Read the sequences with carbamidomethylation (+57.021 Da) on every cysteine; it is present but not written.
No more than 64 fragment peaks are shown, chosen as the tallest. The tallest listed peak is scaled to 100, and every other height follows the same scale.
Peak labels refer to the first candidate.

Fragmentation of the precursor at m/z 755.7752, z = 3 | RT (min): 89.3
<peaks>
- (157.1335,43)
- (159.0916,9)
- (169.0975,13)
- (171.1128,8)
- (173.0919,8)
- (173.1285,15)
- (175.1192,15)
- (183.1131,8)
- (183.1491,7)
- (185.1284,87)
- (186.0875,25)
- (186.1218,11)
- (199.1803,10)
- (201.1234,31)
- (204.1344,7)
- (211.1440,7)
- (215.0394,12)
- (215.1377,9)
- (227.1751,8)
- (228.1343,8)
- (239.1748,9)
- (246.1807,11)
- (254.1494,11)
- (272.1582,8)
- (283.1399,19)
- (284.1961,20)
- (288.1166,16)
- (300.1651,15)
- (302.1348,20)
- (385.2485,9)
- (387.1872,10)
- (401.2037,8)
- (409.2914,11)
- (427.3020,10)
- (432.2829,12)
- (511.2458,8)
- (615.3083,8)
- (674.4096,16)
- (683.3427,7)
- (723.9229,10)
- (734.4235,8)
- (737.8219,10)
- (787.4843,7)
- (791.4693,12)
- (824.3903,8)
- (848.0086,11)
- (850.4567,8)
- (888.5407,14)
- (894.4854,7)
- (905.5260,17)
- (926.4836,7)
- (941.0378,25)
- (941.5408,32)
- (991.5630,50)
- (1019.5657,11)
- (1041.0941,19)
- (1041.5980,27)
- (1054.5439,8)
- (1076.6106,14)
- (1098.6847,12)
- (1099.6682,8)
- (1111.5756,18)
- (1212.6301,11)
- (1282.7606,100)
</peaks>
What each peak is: 246.1807 y2, 173.1285 y3²⁺, 432.2829 y4, 674.4096 y6, 787.4843 y7, 888.5407 y8, 1098.6847 y10, 1282.7606 y12, 791.4693 y15²⁺, 848.0086 y16²⁺, 905.5260 y17²⁺, 941.0378 y18²⁺, 991.5630 y19²⁺, 1041.0941 y20²⁺, 1076.6106 y21²⁺, 185.1284 b2, 284.1961 b3, 385.2485 b4, 272.1582 y5-H2O²⁺, 157.1335 a2, 171.1128 AV internal, 173.0919 TA internal, 183.1131 VT-H2O internal, 183.1491 PL-CO internal, 186.1218 GK internal, 199.1803 IL-CO internal, 201.1234 VT internal, 211.1440 PL internal, 215.1377 LT internal, 227.1751 IL internal, 228.1343 IN internal, 288.1166 TAD internal, 300.1651 NGK internal, 387.1872 VTAD internal, 401.2037 TADI internal, 941.5408 y18²⁺ iso1, 1041.5980 y20²⁺ iso1
First choice: LAVTADINGKPSPLTILESVVK
Estimated confidence: 99%
PTMs: none | Explained intensity: 71% | Cleavages seen: 15 of 21 | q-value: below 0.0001 | Protein: Uncharacterized protein (Esi_0022_0160, D8LIK4) | Position in protein: 131-152 | Precursor neutral mass: 2264.304 Da

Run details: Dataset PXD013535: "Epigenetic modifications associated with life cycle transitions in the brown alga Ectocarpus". Sample source (organism): Ectocarpus siliculosus. Recorded for this sample: strain: Ec32; material: histones from isolated nuclei; extract: acid-extracted histones, SDS-PAGE gel band, protease digest. Protein cleavage by trypsin. How were the spectra acquired? On Q Exactive HF-X, using HCD.